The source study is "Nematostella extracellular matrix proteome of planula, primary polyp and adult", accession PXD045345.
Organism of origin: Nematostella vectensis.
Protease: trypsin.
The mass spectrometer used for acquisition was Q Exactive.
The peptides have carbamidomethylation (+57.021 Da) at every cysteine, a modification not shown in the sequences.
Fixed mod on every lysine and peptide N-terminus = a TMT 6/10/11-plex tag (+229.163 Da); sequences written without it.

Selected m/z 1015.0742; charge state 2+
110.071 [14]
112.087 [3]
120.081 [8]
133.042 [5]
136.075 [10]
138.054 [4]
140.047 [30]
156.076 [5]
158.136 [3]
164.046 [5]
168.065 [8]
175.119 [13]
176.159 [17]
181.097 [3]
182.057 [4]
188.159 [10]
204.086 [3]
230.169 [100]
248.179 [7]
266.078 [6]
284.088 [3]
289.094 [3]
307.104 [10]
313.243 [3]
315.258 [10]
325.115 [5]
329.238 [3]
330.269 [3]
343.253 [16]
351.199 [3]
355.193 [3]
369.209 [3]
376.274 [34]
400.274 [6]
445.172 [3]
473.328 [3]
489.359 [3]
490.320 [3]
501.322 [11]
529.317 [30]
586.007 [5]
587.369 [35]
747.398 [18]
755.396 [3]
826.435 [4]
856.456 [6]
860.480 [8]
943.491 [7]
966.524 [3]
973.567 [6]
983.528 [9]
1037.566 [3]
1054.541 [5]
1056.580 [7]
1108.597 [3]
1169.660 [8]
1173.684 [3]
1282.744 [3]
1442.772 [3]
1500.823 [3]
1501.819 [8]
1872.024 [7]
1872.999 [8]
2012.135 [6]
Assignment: LGEPTESLLLCPNK
Estimated confidence: high, 99%
PTMs: only the fixed ones | Elemental formula: C84[13C]8H155N19[15N]2O27S | Theoretical neutral mass: 2028.1331 Da | Bonds covered: 11 of 13 | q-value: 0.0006 | Source protein: Dynein intermediate chain 3, ciliary (NEMVEDRAFT_v1g186877, A7S8B8) | Organism: Nematostella vectensis | Observed mass: 2028.134 Da | Residues the ladder does not order: P4-E6
Fragment annotation: 133.042 (immonium C(cam)); 230.169 (tag ion); 315.258 (a1); 343.253 (b1); 376.274 (y1); 400.274 (b2); 490.320 (y2); 501.322 (a3); 529.317 (b3); 587.369 (y3); 747.398 (y4); 856.456 (b6); 860.480 (y5); 943.491 (b7); 973.567 (y6); 1056.580 (b8); 1169.660 (b9); 1173.684 (y8); 1282.744 (b10); 1442.772 (b11); 1500.823 (y11)